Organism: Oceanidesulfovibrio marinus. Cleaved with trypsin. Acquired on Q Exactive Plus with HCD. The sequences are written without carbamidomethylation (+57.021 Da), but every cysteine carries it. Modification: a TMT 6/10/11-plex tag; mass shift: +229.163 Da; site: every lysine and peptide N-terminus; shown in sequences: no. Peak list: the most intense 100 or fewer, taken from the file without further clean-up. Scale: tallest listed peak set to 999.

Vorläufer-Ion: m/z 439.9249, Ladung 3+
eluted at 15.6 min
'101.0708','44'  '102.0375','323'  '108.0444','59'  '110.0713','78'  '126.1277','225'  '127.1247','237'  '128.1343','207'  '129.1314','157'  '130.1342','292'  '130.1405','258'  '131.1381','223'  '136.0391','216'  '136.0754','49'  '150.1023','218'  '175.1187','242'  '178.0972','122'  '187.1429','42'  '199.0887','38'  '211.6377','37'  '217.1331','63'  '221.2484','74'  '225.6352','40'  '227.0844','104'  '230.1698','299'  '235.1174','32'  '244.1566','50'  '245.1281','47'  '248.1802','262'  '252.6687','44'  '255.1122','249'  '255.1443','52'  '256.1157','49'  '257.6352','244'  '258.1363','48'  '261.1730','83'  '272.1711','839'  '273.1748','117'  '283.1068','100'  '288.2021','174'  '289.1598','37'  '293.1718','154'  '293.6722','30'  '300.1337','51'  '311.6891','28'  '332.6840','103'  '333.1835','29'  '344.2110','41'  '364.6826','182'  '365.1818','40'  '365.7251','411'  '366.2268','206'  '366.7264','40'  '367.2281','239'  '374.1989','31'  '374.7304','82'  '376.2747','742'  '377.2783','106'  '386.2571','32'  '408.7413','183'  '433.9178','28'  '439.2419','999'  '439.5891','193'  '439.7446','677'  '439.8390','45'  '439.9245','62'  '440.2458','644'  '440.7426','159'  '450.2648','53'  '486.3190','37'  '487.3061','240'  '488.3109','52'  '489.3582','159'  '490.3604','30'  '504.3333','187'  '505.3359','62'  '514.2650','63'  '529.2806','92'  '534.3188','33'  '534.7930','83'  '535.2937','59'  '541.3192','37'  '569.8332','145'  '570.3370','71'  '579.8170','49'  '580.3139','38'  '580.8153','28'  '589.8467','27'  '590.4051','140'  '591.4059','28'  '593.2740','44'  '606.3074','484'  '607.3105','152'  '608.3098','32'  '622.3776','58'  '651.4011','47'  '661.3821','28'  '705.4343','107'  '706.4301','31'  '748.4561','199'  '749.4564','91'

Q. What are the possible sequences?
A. HM[Oxidation]VDTLK - 99%

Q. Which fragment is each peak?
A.
110.0713  immonium H
126.1277  reporter
127.1247  reporter
128.1343  reporter
129.1314  reporter
130.1342  reporter
130.1405  reporter
131.1381  reporter
230.1698  whole tag
257.6352  b2²⁺
258.1363  b2²⁺ 13C
344.2110  y4-H2O²⁺
364.6826  b4²⁺
365.1818  b4²⁺ 13C
367.2281  b1
376.2747  y1
377.2783  y1 13C
433.9178  parent-H2O³⁺
439.9245  parent³⁺
450.2648  b2-CH4SO
489.3582  y2
490.3604  y2 13C
514.2650  b2
590.4051  y3
591.4059  y3 13C
705.4343  y4